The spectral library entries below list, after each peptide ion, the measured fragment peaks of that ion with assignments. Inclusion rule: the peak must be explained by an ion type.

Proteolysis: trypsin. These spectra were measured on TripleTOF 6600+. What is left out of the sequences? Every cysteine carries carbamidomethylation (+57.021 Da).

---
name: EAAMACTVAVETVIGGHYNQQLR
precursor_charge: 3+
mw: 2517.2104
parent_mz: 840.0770
Mz: [175.120, 201.088, 272.126, 327.205, 385.152, 403.160, 842.939, 892.476, 1015.498, 1072.524, 1385.739, 1884.997, 2045.031, 2116.068]
height: [9, 55, 64, 9, 18, 45, 100, 73, 27, 55, 18, 27, 55, 73]
annotation: ["y1", "b2", "b3", "internal-VIGG", "b4-H2O", "b4", "y15^2", "y16^2", "y8", "y9", "y12", "y17", "y18", "y19"]
Match confidence: 0.99